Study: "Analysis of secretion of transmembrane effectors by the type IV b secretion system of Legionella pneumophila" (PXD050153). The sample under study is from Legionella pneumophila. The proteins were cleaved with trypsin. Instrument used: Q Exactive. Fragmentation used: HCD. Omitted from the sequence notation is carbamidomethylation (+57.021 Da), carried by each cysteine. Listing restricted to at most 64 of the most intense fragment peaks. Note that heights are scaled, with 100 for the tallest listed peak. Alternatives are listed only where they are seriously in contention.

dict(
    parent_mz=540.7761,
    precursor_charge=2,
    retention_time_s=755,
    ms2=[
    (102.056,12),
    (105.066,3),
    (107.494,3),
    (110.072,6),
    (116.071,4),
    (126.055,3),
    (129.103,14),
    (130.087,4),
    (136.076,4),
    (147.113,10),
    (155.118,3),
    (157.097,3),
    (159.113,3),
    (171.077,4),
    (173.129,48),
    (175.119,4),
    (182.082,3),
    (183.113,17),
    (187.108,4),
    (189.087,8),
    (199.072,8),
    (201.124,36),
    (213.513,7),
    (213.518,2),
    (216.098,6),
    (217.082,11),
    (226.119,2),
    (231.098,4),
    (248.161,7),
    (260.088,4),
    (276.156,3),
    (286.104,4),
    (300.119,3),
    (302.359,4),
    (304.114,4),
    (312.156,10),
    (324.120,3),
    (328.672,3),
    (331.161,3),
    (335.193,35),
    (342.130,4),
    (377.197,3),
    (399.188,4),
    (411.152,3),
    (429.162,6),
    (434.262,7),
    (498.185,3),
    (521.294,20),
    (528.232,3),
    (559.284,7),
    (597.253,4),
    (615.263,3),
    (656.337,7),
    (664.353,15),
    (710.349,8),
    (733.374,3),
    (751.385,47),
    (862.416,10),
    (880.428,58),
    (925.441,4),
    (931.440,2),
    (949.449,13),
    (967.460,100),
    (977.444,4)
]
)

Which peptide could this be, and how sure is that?
* ISESE[Methyl]SVSTK | 0.90

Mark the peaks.
immonium E	102.056
y1-H2O	129.103
y1-NH3	130.087
y1	147.113
internal-SV-CO	159.113
internal-ST-H2O	171.077
a2	173.129
b2-H2O	183.113
internal-SV	187.108
internal-ST	189.087
internal-SE-H2O	199.072
b2	201.124
internal-SE	217.082
internal-SE[Methyl]	231.098
y2	248.161
internal-SES-H2O	286.104
internal-SES	304.114
b3-H2O	312.156
y3	335.193
b4-H2O	399.188
y4	434.262
y5	521.294
y6	664.353
y7-H2O	733.374
y7	751.385
y8-H2O	862.416
y8	880.428
y9-H2O	949.449
y9	967.460

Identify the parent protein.
Dihydrolipoyllysine-residue succinyltransferase component of 2-oxoglutarate dehydrogenase complex (sucB, A0A378K3C7), residues 101 to 110.

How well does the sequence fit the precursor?
The mass error is +2.8 ppm, as the calculated m/z is 540.7746.

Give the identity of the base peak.
mz=967.460; ion=y9; description=the last 9 residues (SESESVSTK), charge 1+

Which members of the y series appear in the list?
y1, y2, y3, y4, y5, y6, y7, y8 and y9.